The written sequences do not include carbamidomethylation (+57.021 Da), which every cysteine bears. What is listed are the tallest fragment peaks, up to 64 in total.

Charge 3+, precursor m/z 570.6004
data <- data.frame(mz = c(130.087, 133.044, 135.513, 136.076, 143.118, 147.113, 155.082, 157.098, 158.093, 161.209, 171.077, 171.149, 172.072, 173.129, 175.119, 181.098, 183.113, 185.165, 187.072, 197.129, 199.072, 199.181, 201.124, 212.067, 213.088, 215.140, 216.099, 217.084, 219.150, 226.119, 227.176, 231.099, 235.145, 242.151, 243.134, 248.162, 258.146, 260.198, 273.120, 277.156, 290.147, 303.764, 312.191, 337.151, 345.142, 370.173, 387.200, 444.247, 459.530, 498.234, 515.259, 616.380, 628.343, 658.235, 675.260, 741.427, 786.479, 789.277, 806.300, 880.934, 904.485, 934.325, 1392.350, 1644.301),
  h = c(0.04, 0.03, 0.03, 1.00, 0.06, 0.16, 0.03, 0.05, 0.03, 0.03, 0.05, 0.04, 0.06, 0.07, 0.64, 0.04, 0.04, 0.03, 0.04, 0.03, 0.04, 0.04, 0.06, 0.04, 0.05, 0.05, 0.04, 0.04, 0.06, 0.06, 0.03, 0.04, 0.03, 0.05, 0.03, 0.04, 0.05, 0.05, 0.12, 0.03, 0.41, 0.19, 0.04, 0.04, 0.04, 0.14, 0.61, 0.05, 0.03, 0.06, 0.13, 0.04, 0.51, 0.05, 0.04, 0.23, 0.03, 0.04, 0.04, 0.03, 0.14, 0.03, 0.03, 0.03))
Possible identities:
1. NGGETSEMYLIQPDR | very strong
PTMs: none
Theoretical neutral mass: 1708.7726 Da
Cleavages seen: 9 of 14
Precursor neutral mass: 1708.779 Da
Peak labels: 175.119 (y1 +R), 290.147 (y2 +D), 387.200 (y3 +P), 515.259 (y4 +Q), 628.343 (y5 +I), 741.427 (y6 +L), 904.485 (y7 +Y), 172.072 (b2 +NG), 675.260 (b7), 806.300 (b8 +M), 158.093 (y1-NH3), 273.120 (y2-NH3), 370.173 (y3-NH3), 498.234 (y4-NH3), 212.067 (b3-NH3), 658.235 (b7-NH3), 789.277 (b8-NH3), 187.072 (internal GE), 199.072 (internal SE-H2O), 199.181 (internal LI-CO), 213.088 (internal PD), 217.084 (internal SE), 226.119 (internal QP), 227.176 (internal LI), 231.099 (internal ET), 242.151 (internal IQ), 277.156 (internal YL), 345.142 (internal GGET), 136.076 (imm. Y)

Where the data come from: Taxon: Equus caballus. Sample conditions: material: dental pulp of cheek tooth; extract: guanidine hydrochloride extract. Digestion was done with trypsin. Instrument: Q Exactive HF.